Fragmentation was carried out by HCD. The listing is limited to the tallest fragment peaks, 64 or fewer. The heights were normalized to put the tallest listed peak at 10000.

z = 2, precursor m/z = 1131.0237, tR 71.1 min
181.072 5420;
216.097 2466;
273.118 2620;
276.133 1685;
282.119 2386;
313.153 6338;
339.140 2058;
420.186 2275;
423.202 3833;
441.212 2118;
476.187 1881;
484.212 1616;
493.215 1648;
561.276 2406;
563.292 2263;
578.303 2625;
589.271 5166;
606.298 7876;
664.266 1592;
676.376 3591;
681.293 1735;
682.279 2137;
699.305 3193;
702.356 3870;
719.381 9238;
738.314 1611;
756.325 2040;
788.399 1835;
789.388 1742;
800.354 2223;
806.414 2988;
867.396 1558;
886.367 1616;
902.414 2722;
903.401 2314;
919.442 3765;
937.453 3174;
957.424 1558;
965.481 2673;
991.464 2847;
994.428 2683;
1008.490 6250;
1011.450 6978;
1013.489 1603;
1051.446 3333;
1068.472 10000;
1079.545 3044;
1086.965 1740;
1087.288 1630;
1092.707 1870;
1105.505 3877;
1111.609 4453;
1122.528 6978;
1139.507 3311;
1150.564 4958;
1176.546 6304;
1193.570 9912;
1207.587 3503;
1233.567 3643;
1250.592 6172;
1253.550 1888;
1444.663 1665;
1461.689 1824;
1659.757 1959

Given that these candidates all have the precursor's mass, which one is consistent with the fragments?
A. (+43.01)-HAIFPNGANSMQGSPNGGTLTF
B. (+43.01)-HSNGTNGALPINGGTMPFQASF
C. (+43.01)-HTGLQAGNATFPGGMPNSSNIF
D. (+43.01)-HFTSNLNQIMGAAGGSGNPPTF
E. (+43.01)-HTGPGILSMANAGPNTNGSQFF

E - (+43.01)-HTGPGILSMANAGPNTNGSQFF.

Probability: 0.99
Peak identities: [(1068.472, "y10"), (1193.570, "b12"), (719.381, "b7"), (606.298, "b6"), (1011.450, "y9"), (1122.528, "b11"), (313.153, "y2"), (1176.546, "b12-NH3"), (1008.490, "b10"), (1250.592, "b13"), (181.072, "b1"), (1105.505, "b11-NH3"), (423.202, "y3-H2O"), (919.442, "b9-H2O"), (1233.567, "b13-NH3"), (1051.446, "y10-NH3"), (1139.507, "y11"), (699.305, "y6"), (937.453, "b9"), (806.414, "b8"), (994.428, "y9-NH3"), (578.303, "a6"), (273.118, "internal TNG"), (216.097, "internal NT"), (282.119, "b2"), (420.186, "internal GSQF"), (800.354, "y7"), (682.279, "y6-NH3"), (441.212, "y3"), (339.140, "b3"), (1659.757, "b17-NH3"), (1253.550, "y12"), (788.399, "b8-H2O"), (1461.689, "b15"), (681.293, "y6-H2O"), (276.133, "internal QF"), (1444.663, "b15-NH3"), (493.215, "b5"), (484.212, "internal PNTNG"), (867.396, "b18++")]